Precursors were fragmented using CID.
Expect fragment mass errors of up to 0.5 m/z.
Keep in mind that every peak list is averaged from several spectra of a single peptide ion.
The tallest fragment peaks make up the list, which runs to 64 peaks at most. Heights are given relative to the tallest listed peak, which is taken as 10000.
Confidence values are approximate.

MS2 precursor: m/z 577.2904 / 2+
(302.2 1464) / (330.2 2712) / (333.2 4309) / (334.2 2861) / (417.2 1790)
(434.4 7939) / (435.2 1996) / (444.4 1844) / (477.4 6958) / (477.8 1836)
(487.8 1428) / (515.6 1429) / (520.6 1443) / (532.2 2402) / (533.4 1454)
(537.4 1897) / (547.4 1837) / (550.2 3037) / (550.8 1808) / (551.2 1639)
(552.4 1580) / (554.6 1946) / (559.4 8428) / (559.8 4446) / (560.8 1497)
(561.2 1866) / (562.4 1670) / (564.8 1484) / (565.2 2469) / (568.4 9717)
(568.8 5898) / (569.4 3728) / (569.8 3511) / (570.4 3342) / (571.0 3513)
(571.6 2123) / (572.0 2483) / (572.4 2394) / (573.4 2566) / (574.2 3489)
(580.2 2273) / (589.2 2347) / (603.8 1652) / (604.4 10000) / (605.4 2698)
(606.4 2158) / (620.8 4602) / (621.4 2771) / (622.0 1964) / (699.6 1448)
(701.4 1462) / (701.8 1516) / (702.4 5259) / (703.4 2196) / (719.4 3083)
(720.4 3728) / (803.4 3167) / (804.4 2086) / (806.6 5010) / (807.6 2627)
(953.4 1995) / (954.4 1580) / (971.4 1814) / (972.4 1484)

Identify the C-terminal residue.
Lysine, written K.

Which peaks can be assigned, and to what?
333.2 is y3+ +SVK | 434.4 is y4+ +T | 547.4 is y5+ +L | 604.4 is y6+ +G | 719.4 is y7+ +D | 806.6 is y8+ +S | 953.4 is y9+ +F | 477.4 is y9++ | 435.2 is b4+ | 550.2 is b5+ +D | 720.4 is b7+ +GL | 701.4 is y7-H2O+ | 330.2 is b3-H2O+ | 417.2 is b4-H2O+ | 532.2 is b5-H2O+ | 589.2 is b6-H2O+ | 803.4 is b8-H2O+ | 568.4 is precursor-H2O++ | 605.4 is y6+ M+1 | 804.4 is b8-H2O+ M+1 | 807.6 is y8+ M+1

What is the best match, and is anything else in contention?
- EAFSDGLTSVK	very strong